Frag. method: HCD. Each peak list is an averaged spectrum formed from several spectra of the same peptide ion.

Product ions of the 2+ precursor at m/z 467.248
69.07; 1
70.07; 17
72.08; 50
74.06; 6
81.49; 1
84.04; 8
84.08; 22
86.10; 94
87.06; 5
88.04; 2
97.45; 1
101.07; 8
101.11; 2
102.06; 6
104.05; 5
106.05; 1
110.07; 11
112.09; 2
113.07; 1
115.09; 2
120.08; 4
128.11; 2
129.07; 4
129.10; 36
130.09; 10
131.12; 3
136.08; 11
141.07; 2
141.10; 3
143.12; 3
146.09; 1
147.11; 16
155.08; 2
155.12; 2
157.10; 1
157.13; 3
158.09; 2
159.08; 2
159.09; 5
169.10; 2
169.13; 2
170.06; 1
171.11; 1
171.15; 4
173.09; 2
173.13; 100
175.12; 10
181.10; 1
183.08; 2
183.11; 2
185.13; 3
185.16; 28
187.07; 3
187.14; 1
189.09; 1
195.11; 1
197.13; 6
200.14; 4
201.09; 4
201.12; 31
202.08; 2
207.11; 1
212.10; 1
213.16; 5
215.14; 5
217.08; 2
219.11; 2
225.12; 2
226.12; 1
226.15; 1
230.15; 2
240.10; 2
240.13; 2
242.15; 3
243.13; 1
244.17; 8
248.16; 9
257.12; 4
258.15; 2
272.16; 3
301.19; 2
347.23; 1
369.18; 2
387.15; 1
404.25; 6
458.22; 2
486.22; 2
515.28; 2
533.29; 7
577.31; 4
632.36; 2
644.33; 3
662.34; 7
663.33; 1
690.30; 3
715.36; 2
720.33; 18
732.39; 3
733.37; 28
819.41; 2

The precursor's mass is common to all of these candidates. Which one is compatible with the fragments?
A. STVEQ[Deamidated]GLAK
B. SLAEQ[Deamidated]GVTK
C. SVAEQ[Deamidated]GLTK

Candidate B.

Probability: 0.99
Marked peaks: y1 +K at 147.11, y2 +T at 248.16, y3 +V at 347.23, y4 +G at 404.25, y5 +Q[Deamidated] at 533.29, y6 +E at 662.34, y7 +A at 733.37, b2 +SL at 201.12, b3 +A at 272.16, y1-H2O at 129.10, y1-NH3 at 130.09, y2-H2O at 230.15, y5-H2O at 515.28, y5-H2O++ at 258.15, y6-H2O at 644.33, y7-H2O at 715.36, b2-H2O at 183.11, a2 at 173.13, a3 at 244.17, internal GV at 157.10, internal LA-CO at 157.13, internal Q[Deamidated]G-CO at 159.08, internal AE-CO at 173.09, internal AE-H2O at 183.08, internal LA at 185.13, internal Q[Deamidated]G at 187.07, internal AE at 201.09, internal AEQ[Deamidated]G at 387.15, imm V at 72.08, imm T at 74.06, imm E-H2O at 84.04, imm K-NH3 at 84.08, imm L/I at 86.10, imm K at 101.11, imm E at 102.06